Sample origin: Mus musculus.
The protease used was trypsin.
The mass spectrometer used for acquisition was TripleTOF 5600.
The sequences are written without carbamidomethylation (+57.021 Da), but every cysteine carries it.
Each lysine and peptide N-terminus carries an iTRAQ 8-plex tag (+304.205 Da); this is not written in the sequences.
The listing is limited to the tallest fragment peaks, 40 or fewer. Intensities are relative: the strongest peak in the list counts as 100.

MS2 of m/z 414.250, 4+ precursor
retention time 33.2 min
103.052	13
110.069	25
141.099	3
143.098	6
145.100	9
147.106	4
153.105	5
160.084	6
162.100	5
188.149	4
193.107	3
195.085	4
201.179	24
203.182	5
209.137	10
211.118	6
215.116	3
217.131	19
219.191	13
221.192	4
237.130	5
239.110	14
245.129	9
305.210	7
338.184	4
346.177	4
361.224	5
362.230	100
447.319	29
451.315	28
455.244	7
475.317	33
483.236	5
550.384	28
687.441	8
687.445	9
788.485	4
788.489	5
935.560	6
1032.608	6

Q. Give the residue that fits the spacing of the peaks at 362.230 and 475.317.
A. Between the peaks lies a gap of 113.087, matching leucine or isoleucine (L/I), for which the residue mass is 113.084.

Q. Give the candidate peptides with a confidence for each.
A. GLFPFTHVK
Probability correct: 0.99

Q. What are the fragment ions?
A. y1 +K at 451.315; y2 +V at 550.384; y3 +H at 687.445; y4 +T at 788.489; y5 +F at 935.560; y6 +P at 1032.608; b1 +G at 362.230; b2 +L at 475.317; a2 at 447.319; internal-TH-CO at 211.118; internal-FP-CO at 217.131; internal-TH at 239.110; internal-FP at 245.129; internal-THV at 338.184; internal-PFT at 346.177; internal-PFTH at 483.236; Imm-H at 110.069; intact tag at 305.210

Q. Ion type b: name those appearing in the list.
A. b1 and b2.

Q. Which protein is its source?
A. Crk-like protein (Crkl, P47941), residues 284 to 292.

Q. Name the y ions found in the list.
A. y1, y2, y3, y4, y5 and y6.